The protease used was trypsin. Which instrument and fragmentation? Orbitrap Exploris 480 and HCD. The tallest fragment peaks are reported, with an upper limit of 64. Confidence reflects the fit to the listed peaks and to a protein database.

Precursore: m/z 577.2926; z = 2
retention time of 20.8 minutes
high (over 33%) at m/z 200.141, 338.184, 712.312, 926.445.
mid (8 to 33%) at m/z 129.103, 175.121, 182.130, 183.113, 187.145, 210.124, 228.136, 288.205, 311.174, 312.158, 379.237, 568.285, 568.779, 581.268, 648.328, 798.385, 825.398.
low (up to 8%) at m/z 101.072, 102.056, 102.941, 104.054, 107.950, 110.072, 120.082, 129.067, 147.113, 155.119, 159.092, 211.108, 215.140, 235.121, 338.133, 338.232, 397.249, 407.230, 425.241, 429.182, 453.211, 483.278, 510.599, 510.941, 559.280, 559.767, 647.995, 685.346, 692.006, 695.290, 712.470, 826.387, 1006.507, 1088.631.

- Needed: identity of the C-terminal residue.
  Arginine [R].

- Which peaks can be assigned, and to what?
  175.121 -> y1 +R | 338.184 -> y2 +Y | 453.211 -> y3 +D | 581.268 -> y4 +Q | 712.312 -> y5 +M | 825.398 -> y6 +I | 926.445 -> y7 +T | 228.136 -> b2 +QV | 695.290 -> y5-NH3 | 210.124 -> b2-H2O | 211.108 -> b2-NH3 | 311.174 -> b3-H2O | 312.158 -> b3-NH3 | 425.241 -> b4-NH3 | 798.385 -> b7-H2O | 101.072 -> a1 | 200.141 -> a2 | 568.285 -> parent-H2O++ | 568.779 -> parent-NH3++ | 187.145 -> internal TI-CO | 215.140 -> internal TI | 104.054 -> imm. M

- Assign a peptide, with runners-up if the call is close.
  QVTIMQDYR
Posterior probability: 99%
Not ruled out: none